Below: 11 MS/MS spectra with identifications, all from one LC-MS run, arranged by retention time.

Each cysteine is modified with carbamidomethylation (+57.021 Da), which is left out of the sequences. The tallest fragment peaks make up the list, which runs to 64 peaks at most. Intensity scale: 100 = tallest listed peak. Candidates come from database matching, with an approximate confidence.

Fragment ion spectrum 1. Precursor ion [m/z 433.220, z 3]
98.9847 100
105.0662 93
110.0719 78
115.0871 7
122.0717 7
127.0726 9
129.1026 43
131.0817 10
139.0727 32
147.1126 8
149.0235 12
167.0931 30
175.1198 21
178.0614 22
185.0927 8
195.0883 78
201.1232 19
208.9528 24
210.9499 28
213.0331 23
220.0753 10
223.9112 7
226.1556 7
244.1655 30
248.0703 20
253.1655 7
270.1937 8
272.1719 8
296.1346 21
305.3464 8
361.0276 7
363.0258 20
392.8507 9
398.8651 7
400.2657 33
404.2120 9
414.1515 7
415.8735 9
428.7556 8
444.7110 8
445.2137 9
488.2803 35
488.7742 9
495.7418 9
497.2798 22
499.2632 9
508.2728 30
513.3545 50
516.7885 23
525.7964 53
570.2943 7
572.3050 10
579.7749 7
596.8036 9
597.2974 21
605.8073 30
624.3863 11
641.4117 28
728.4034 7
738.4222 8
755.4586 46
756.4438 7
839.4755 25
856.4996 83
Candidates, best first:
1) SCGHTNQLRPK (very high, 99%)
Chemical formula: C52H88N20O17S | Taxon: Verticillium dahliae | Precursor neutral mass: 1296.638 Da | Order taken from the database: none
Fragment annotation: immonium H 110.0719, y_1-H2O 129.1026, y_1 147.1126, internal-GH-CO 167.0931, internal-GH 195.0883, a_2 220.0753, y_2-H2O 226.1556, y_2 244.1655, b_2 248.0703, internal-LR 270.1937, internal-GHT 296.1346, y_3 400.2657, y_10+++ 404.2120, y_7++ 428.7556, y_8-H2O++ 488.2803, y_8-NH3++ 488.7742, y_8++ 497.2798, y_4 513.3545, y_9-H2O++ 516.7885, y_9++ 525.7964, y_10-H2O++ 596.8036, y_10-NH3++ 597.2974, y_10++ 605.8073, y_5-NH3 624.3863, y_5 641.4117, y_6-NH3 738.4222, y_6 755.4586, y_7-NH3 839.4755, y_7 856.4996

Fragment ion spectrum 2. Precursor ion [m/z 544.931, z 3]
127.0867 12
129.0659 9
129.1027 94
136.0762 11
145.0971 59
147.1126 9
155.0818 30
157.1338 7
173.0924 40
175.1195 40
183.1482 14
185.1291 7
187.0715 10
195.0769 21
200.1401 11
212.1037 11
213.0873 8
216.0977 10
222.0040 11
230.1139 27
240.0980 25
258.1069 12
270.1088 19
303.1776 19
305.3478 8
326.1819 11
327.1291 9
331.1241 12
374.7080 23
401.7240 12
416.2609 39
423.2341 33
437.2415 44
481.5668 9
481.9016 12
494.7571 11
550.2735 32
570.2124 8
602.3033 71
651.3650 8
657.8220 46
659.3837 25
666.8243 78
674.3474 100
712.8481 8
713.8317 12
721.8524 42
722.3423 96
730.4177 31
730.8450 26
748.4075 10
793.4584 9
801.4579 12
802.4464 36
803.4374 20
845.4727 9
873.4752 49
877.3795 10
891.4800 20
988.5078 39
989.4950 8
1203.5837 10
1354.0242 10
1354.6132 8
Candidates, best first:
1) ATQESQDAKEELQR (high, 90%)
Chemical formula: C65H109N21O28 | Precursor neutral mass: 1631.771 Da | Order taken from the database: A1-T2, S5-Q6
Fragment annotation: a_2 145.0971, b_2-H2O 155.0818, b_2 173.0924, y_1 175.1195, internal-DA 187.0715, internal-AK 200.1401, internal-TQ-H2O 212.1037, internal-SQ 216.0977, internal-TQ 230.1139, internal-QE-H2O 240.0980, internal-QE 258.1069, y_2 303.1776, internal-SQD 331.1241, y_6++ 401.7240, y_3 416.2609, y_7++ 437.2415, y_8++ 494.7571, y_9-NH3++ 550.2735, y_10++ 602.3033, y_11-H2O++ 657.8220, y_11++ 666.8243, y_5 674.3474, y_12-H2O++ 721.8524, y_12-NH3++ 722.3423, y_12++ 730.8450, y_6 802.4464, y_7 873.4752, y_8 988.5078, y_10 1203.5837

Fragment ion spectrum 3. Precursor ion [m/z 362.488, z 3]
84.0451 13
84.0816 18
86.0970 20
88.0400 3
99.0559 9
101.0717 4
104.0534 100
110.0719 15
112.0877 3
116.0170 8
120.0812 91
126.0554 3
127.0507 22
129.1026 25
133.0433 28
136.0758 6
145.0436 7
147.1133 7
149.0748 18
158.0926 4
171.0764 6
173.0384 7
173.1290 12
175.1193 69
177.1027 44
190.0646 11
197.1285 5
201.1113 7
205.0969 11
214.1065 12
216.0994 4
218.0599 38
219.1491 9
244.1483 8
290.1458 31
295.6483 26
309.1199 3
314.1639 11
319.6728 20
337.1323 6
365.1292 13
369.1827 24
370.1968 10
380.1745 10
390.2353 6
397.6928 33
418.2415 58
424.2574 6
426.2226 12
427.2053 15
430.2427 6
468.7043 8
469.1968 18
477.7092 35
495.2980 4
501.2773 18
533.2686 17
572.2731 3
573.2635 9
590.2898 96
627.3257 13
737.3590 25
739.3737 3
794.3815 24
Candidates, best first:
1) MCGFGDKDR (very high, 99%)
Chemical formula: C43H68N14O15S2 | Precursor neutral mass: 1084.442 Da | Order taken from the database: none
Fragment annotation: immonium K-NH3 84.0816, immonium D 88.0400, immonium M 104.0534, immonium R-NH3 112.0877, immonium F 120.0812, immonium C(cam) 133.0433, y_1-NH3 158.0926, y_1 175.1193, internal-GF-CO 177.1027, internal-CG-CO 190.0646, y_3-NH3++ 201.1113, internal-GF 205.0969, internal-CG 218.0599, y_2 290.1458, y_5++ 295.6483, internal-CGF 365.1292, y_6++ 369.1827, y_7++ 397.6928, y_3 418.2415, y_8-H2O++ 468.7043, y_8-NH3++ 469.1968, y_8++ 477.7092, y_4 533.2686, y_5-NH3 573.2635, y_5 590.2898, y_6 737.3590, y_7 794.3815

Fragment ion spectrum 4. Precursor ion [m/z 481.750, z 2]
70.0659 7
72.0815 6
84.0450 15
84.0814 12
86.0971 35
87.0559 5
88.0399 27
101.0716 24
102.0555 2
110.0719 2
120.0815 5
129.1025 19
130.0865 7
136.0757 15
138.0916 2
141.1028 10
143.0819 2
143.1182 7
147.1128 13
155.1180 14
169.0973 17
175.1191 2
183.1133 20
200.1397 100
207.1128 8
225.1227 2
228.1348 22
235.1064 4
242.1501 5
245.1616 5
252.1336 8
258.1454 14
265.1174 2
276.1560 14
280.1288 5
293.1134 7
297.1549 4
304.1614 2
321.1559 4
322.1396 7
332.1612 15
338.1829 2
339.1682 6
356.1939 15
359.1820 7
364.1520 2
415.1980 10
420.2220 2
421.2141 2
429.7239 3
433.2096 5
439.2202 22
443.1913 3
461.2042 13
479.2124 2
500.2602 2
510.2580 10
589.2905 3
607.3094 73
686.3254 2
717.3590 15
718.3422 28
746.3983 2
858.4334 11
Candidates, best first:
1) NLQPAYEK (very high, 99%)
Chemical formula: C43H67N11O14 | Taxon: Verticillium dahliae | Precursor neutral mass: 961.485 Da | Order taken from the database: N1-L2
Fragment annotation: immonium P 70.0659, immonium E-H2O 84.0450, immonium K-NH3 84.0814, immonium L/I 86.0971, a_1 87.0559, immonium Q 101.0716, immonium E 102.0555, y_1-H2O 129.1025, y_1-NH3 130.0865, immonium Y 136.0757, internal-PA-CO 141.1028, y_1 147.1128, internal-PA 169.0973, a_2 200.1397, internal-AY-CO 207.1128, b_2 228.1348, internal-AY 235.1064, internal-LQ 242.1501, y_2-H2O 258.1454, internal-YE-CO 265.1174, y_2 276.1560, internal-YE 293.1134, internal-QPA 297.1549, y_5++ 304.1614, internal-PAY 332.1612, b_3-H2O 338.1829, b_3-NH3 339.1682, b_3 356.1939, y_6-H2O++ 359.1820, internal-AYE 364.1520, y_3-H2O 421.2141, y_3 439.2202, internal-PAYE 461.2042, y_4 510.2580, y_5 607.3094, y_6-H2O 717.3590, y_6-NH3 718.3422

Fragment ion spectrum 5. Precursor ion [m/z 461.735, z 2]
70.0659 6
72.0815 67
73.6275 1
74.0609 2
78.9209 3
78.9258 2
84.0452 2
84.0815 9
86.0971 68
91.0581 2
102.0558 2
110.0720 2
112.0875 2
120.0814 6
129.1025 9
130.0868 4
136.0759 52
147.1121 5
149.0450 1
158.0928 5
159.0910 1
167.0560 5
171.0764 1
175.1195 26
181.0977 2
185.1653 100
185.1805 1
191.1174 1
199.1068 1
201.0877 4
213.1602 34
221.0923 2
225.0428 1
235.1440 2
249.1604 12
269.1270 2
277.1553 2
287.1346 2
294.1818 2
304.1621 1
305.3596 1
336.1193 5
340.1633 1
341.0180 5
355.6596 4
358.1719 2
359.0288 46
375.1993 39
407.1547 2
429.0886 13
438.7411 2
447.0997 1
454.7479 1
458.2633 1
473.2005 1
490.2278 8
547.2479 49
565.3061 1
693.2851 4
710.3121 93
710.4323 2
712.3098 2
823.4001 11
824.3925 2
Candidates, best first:
1) VLYGDAER (very high, 99%)
Chemical formula: C40H63N11O14 | Taxon: Verticillium dahliae | Precursor neutral mass: 921.455 Da | Order taken from the database: none
Fragment annotation: immonium V 72.0815, immonium E-H2O 84.0452, immonium L/I 86.0971, immonium E 102.0558, immonium R-NH3 112.0875, immonium Y 136.0759, y_1-NH3 158.0928, y_1 175.1195, a_2 185.1653, internal-AE 201.0877, b_2 213.1602, internal-YG 221.0923, internal-LY-CO 249.1604, internal-LY 277.1553, y_2-NH3 287.1346, y_2 304.1621, internal-YGD 336.1193, y_6++ 355.6596, y_3-NH3 358.1719, y_3 375.1993, internal-YGDA 407.1547, y_4-NH3 473.2005, y_4 490.2278, y_5 547.2479, y_6-NH3 693.2851, y_6 710.3121, y_7 823.4001

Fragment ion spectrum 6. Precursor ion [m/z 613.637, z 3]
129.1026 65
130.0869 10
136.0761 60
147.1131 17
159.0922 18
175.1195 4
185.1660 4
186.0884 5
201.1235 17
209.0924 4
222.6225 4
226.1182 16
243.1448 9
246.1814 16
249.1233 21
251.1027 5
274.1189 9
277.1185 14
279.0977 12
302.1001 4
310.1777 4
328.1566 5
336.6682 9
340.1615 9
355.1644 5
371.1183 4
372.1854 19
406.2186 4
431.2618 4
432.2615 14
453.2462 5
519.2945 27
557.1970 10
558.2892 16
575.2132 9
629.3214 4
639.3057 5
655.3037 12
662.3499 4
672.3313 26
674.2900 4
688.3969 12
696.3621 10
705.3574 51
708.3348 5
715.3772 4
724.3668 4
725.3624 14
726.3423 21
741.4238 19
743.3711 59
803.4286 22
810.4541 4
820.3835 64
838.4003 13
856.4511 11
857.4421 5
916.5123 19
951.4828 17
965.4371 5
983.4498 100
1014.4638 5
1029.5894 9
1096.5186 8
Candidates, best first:
1) NKESVNAIYDGESWVK (very high, 99%)
Chemical formula: C81H123N21O28 | Precursor neutral mass: 1837.889 Da | Order taken from the database: N1-K2, S4-V5, G11-E12
Fragment annotation: y_1-H2O 129.1026, y_1-NH3 130.0869, immonium Y 136.0761, y_1 147.1131, immonium W 159.0922, internal-NA 186.0884, b_2-NH3 226.1182, b_2 243.1448, y_2 246.1814, internal-YD-CO 251.1027, internal-SW 274.1189, internal-YD 279.0977, internal-DGE 302.1001, b_6-NH3++ 328.1566, b_6++ 336.6682, b_3-NH3 355.1644, b_3 372.1854, y_3 432.2615, y_4 519.2945, b_5 558.2892, b_6-NH3 655.3037, b_6 672.3313, y_6 705.3574, a_7 715.3772, b_7-H2O 725.3624, b_7-NH3 726.3423, b_7 743.3711, y_7 820.3835, b_8 856.4511, y_8-H2O 965.4371, y_8 983.4498, y_9 1096.5186

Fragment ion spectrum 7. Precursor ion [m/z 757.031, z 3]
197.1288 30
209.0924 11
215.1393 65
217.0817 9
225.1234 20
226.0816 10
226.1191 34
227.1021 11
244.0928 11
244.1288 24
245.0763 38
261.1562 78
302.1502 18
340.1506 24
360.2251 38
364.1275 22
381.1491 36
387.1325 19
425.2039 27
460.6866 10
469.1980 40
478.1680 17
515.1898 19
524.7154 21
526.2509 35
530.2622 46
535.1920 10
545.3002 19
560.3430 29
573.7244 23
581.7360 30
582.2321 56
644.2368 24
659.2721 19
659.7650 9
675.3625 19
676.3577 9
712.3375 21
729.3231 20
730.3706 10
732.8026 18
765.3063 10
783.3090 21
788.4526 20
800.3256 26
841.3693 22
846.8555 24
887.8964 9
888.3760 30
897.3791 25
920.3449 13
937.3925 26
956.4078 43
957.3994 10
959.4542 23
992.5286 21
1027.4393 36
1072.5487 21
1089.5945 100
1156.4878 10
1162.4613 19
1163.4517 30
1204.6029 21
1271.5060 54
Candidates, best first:
1) QDHNGFTHQDPGFLDTVVNK (very high, 99%)
Chemical formula: C99H145N29O33 | Taxon: Verticillium dahliae | Precursor neutral mass: 2268.071 Da | Order taken from the database: Q1-D2, N4-T7, G12-F13, T16-V17, N19-K20
Fragment annotation: internal-DT 217.0817, b_2-H2O 226.0816, b_2 244.0928, y_2-NH3 244.1288, y_2 261.1562, internal-PGF 302.1502, y_3 360.2251, b_3-NH3 364.1275, b_3 381.1491, b_8-NH3++ 460.6866, b_8++ 469.1980, b_4-NH3 478.1680, b_9-NH3++ 524.7154, internal-PGFLD 530.2622, b_5-NH3 535.1920, y_10++ 545.3002, y_5 560.3430, b_10-H2O++ 581.7360, b_10-NH3++ 582.2321, b_12-NH3++ 659.2721, y_6 675.3625, b_13-NH3++ 732.8026, b_7-NH3 783.3090, y_7 788.4526, b_7 800.3256, b_15-NH3++ 846.8555, b_16-NH3++ 897.3791, b_8 937.3925, y_9 992.5286, y_10 1089.5945, b_10-H2O 1162.4613, b_10-NH3 1163.4517, y_11 1204.6029

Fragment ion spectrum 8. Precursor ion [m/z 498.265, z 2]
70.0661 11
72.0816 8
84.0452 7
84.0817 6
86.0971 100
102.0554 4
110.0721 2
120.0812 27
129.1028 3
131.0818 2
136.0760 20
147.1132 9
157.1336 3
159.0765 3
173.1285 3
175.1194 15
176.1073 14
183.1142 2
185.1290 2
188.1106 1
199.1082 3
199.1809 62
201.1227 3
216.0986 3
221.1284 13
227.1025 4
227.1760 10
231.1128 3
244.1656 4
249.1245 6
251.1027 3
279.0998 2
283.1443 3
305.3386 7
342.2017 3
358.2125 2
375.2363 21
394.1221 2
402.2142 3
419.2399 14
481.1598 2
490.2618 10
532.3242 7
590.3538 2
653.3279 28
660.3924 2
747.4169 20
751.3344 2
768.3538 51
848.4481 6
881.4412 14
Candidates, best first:
1) FTSQLPFR (high, 90%)
Chemical formula: C47H70N12O12 | Taxon: Verticillium dahliae | Precursor neutral mass: 994.515 Da | Order taken from the database: F1-T2, P6-F7
Fragment annotation: immonium P 70.0661, immonium Q-NH3 84.0452, immonium L/I 86.0971, immonium F 120.0812, y_1 175.1194, internal-SQ 216.0986, a_2 221.1284, b_2-H2O 231.1128, b_2 249.1245, internal-LPF 358.2125, y_3-NH3 402.2142, y_3 419.2399, y_4 532.3242, y_5 660.3924, y_6 747.4169
Probably mixed in: LLDYDSLR (2+, m/z 497.76): b_2 227.1760, b_3 342.2017, y_3 375.2363, y_4 490.2618, y_5 653.3279, y_6 768.3538, y_7 881.4412

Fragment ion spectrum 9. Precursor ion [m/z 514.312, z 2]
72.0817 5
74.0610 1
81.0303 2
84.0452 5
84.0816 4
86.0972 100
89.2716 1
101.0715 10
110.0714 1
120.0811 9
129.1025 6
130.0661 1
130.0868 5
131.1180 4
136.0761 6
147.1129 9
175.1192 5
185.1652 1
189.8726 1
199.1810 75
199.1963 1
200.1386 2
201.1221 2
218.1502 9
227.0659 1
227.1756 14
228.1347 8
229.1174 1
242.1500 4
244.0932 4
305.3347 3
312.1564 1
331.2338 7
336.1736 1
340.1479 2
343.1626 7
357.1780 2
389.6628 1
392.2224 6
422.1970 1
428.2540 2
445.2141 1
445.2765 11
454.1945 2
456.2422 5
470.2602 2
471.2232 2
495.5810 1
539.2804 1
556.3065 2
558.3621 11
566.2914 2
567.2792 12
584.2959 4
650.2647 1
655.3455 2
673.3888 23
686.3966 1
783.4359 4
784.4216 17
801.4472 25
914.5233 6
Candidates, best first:
1) LLQDLNLAK (very high, 99%)
Chemical formula: C46H82N12O14 | Precursor neutral mass: 1026.609 Da | Order taken from the database: none
Fragment annotation: immonium Q-NH3 84.0452, immonium K-NH3 84.0816, immonium L/I 86.0972, immonium Q 101.0715, y_1-H2O 129.1025, y_1-NH3 130.0868, y_1 147.1129, a_2 199.1810, y_2-H2O 200.1386, y_2-NH3 201.1221, y_2 218.1502, b_2 227.1756, internal-LN 228.1347, internal-DL 229.1174, internal-LQ 242.1500, internal-QD 244.0932, y_3 331.2338, internal-DLN 343.1626, internal-LQD 357.1780, y_7-H2O++ 392.2224, y_4-NH3 428.2540, y_4 445.2765, internal-DLNL 456.2422, b_4 470.2602, internal-QDLN 471.2232, y_5 558.3621, y_6 673.3888, y_7-H2O 783.4359, y_7-NH3 784.4216, y_7 801.4472, y_8 914.5233

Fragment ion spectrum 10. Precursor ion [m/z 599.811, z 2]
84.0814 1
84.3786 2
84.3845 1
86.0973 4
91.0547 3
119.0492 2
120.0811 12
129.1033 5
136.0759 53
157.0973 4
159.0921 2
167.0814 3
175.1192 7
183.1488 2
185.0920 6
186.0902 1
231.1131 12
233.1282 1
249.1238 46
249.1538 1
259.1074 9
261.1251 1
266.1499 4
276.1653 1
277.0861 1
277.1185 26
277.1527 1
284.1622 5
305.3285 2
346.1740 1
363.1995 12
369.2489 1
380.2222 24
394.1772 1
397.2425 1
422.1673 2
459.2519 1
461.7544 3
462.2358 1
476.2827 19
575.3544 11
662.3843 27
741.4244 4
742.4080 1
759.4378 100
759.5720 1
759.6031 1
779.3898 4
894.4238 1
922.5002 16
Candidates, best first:
1) EFYPSVISTR (very high, 99%)
Chemical formula: C55H83N13O17 | Taxon: Verticillium dahliae | Precursor neutral mass: 1197.607 Da | Order taken from the database: E1-F2
Fragment annotation: immonium L/I 86.0973, immonium F 120.0811, immonium Y 136.0759, internal-PS-CO 157.0973, internal-PS-H2O 167.0814, y_1 175.1192, internal-PS 185.0920, internal-YP-CO 233.1282, a_2 249.1238, b_2-H2O 259.1074, internal-YP 261.1251, internal-PSV-H2O 266.1499, y_2 276.1653, b_2 277.1185, internal-PSV 284.1622, y_3-NH3 346.1740, y_3 363.1995, y_7++ 380.2222, internal-PSVI 397.2425, b_3-H2O 422.1673, y_4-NH3 459.2519, y_8++ 461.7544, y_4 476.2827, y_5 575.3544, y_6 662.3843, y_7-H2O 741.4244, y_7-NH3 742.4080, y_7 759.4378, y_8 922.5002

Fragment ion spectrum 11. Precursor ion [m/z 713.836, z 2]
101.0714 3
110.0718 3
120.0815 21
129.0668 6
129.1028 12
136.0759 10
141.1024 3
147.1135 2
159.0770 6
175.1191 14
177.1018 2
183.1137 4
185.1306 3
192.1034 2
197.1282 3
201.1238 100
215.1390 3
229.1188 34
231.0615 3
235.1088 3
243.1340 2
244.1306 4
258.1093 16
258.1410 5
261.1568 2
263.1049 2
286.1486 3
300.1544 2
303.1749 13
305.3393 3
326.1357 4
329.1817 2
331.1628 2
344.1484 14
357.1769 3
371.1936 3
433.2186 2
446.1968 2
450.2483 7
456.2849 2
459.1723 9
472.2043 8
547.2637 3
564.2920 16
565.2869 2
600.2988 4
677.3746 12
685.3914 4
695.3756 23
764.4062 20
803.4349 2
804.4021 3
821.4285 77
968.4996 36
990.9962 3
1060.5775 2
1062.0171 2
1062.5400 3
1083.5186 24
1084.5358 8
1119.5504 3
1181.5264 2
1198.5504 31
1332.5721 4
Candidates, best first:
1) DLDDFGSLNFQR (very high, 99%)
Chemical formula: C62H91N17O22 | Taxon: Verticillium dahliae | Precursor neutral mass: 1425.657 Da | Order taken from the database: D1-L2
Fragment annotation: immonium Q 101.0714, immonium F 120.0815, y_1 175.1191, a_2 201.1238, b_2 229.1188, internal-DD 231.0615, internal-DF-CO 235.1088, internal-DF 263.1049, y_2-NH3 286.1486, y_2 303.1749, b_3-H2O 326.1357, b_3 344.1484, y_3-NH3 433.2186, y_3 450.2483, b_4 459.1723, y_4-NH3 547.2637, y_4 564.2920, y_5 677.3746, y_6 764.4062, y_7-NH3 804.4021, y_7 821.4285, y_8 968.4996, y_9 1083.5186, y_10-NH3 1181.5264, y_10 1198.5504

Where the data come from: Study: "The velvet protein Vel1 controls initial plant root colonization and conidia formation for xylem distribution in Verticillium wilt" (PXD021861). The sample was prepared from Verticillium dahliae JR2. Mycelium grown 72 h in potato dextrose medium; lysate GFP-Trap pull-down, glycine elution, chloroform-methanol precipitation, RapiGest, trypsin digestion, StageTip cleanup; nanoLC on PepMap C18 50 cm column, Q Exactive HF, HCD, label-free quantification. Conditions of this sample: strain: JR2; material: vegetative mycelium; medium: potato dextrose medium; time: 72 h growth; extract: GFP-Trap affinity pull-down eluate. Protease used: trypsin. MS instrument: Q Exactive HF | fragmentation: HCD.